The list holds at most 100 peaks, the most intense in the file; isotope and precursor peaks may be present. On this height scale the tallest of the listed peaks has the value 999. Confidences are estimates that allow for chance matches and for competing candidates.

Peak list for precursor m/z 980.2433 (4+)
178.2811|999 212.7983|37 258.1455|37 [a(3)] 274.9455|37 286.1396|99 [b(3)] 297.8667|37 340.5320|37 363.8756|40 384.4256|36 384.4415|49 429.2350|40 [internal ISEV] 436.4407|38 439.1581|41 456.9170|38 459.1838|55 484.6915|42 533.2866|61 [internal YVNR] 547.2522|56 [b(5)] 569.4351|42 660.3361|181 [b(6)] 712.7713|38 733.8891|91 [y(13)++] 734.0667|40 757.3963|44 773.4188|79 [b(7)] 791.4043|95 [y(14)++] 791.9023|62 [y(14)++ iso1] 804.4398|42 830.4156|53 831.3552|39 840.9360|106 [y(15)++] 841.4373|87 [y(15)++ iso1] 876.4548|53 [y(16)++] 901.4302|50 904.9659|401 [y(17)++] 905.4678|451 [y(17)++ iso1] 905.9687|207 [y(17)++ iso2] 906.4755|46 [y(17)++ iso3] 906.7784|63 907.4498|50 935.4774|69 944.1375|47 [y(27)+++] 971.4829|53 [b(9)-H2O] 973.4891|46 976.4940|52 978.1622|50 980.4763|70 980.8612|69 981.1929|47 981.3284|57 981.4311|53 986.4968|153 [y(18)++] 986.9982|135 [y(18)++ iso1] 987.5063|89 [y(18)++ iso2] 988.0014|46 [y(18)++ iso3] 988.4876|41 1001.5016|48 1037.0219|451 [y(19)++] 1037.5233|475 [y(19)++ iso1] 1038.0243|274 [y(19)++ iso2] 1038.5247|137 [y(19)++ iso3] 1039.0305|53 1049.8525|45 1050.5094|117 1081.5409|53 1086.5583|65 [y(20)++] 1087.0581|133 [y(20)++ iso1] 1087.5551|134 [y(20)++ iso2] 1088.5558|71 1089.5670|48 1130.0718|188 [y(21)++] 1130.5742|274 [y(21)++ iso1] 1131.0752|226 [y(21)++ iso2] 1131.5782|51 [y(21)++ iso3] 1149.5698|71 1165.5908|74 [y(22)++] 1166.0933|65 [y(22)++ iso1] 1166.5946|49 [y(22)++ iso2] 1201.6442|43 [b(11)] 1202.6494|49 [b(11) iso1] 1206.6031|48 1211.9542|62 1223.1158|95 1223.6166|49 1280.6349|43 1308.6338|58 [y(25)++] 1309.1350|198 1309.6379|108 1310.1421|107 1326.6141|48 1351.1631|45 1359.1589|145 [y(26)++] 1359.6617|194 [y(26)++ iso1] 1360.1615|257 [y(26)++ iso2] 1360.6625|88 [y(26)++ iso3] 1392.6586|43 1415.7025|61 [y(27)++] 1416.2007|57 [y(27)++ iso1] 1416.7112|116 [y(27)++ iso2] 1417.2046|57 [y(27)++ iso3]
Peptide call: DAVFNIISEVITGDNASVTYGAVDNLSSGVTTYVNRR
Chance of being right: 99%
Mass error: -0.0 ppm
Explained intensity: 62%
Source protein: Iron-sulfur cluster assembly protein SufD (sufD, O32165)
Species: Bacillus subtilis
Observed mass: 3916.944 Da
Residues the ladder does not order: D1-V3, F4-N5, S8-V10, G13-N15, N25-R37

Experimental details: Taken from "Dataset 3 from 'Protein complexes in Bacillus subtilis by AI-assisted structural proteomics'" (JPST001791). Sample from Bacillus subtilis subsp. subtilis str. 168. The digesting enzyme was trypsin. Run on Orbitrap Fusion Lumos.